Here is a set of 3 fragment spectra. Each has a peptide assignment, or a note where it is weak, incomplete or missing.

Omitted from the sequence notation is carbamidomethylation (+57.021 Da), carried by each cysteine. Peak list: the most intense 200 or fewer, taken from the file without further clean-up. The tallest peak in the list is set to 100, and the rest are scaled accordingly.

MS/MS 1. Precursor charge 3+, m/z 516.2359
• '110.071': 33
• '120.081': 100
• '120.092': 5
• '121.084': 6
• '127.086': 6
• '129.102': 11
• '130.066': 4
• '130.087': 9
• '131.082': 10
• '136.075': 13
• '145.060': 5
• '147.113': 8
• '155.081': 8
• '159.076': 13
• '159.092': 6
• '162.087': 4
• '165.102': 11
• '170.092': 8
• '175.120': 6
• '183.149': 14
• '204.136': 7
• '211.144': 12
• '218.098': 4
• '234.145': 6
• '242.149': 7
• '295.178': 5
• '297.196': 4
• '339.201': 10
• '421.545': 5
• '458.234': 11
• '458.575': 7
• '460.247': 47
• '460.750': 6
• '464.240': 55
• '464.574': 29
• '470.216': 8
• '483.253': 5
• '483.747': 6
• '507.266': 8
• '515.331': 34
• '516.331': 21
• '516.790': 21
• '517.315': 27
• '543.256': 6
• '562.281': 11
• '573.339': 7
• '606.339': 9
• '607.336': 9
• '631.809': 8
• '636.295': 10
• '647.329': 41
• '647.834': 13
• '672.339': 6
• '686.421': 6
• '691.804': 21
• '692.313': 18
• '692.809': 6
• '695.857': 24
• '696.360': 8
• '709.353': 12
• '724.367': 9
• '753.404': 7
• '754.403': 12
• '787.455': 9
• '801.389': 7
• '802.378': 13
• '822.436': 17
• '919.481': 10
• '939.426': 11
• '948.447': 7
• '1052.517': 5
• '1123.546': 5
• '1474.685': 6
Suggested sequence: FQDAHFEFYQSK
Estimated confidence: 0.90
PTMs: none
Matched intensity: 23%
Species: Homo sapiens
Precursor neutral mass: 1545.686 Da
Assignments:
imm. H: 110.07
imm. F: 120.08
imm. F isotope: 121.08
y1-H2O: 129.10
y1-NH3: 130.09
imm. Y: 136.08
y1: 147.11
y2: 234.15
y8++: 543.26
y10++: 636.30
y5: 672.34
y7: 948.45

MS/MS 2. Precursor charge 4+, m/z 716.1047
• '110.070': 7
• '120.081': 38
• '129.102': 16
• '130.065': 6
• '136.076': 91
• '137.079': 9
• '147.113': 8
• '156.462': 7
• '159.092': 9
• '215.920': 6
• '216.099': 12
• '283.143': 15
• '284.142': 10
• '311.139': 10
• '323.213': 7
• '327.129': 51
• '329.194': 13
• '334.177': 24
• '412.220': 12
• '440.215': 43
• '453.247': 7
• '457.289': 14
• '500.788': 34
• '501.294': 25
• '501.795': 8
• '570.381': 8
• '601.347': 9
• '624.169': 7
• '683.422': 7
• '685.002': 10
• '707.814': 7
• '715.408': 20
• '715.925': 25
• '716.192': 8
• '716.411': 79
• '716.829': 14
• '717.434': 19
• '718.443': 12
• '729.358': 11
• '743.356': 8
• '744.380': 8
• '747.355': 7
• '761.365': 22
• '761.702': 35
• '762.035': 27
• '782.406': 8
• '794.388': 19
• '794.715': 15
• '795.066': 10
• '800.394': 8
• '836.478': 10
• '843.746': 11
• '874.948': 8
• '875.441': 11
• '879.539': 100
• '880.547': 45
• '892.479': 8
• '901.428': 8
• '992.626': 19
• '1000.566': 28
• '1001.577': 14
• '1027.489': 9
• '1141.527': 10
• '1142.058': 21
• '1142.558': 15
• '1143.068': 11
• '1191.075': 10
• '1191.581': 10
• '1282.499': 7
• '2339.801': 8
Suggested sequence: unknown
Precursor neutral mass: 2860.390 Da

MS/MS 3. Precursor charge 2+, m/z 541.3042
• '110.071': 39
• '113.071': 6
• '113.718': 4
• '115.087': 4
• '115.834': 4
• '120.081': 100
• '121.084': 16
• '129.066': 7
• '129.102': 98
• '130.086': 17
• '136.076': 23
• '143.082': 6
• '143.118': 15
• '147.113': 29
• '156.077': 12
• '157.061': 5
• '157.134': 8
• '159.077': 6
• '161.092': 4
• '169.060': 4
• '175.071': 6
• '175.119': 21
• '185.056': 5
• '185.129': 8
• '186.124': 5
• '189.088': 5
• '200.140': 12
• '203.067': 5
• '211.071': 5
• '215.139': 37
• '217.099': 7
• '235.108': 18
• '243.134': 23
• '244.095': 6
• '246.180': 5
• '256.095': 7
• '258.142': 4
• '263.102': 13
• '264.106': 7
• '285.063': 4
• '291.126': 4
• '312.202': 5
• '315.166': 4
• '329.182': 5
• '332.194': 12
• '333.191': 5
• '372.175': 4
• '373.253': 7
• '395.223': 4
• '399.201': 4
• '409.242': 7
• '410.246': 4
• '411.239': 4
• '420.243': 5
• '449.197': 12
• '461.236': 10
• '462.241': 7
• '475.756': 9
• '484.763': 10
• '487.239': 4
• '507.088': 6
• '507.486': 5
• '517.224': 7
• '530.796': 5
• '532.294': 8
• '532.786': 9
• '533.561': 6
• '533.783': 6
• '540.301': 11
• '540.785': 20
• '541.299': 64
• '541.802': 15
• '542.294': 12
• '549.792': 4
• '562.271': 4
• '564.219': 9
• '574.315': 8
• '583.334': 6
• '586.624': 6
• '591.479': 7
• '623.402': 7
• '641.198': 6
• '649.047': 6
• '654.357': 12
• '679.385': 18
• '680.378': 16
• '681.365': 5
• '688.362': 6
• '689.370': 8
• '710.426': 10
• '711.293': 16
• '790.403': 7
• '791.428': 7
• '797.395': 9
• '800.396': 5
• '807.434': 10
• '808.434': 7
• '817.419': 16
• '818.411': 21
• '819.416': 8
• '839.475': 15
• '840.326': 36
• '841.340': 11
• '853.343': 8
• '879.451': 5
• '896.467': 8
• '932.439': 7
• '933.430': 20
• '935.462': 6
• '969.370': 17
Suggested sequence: no confident match
Precursor neutral mass: 1080.594 Da

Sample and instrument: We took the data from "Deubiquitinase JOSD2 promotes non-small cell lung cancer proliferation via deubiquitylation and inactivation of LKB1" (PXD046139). The sample comes from Homo sapiens. Digestion was done with trypsin. MS/MS on Q Exactive Plus, fragmentation by HCD.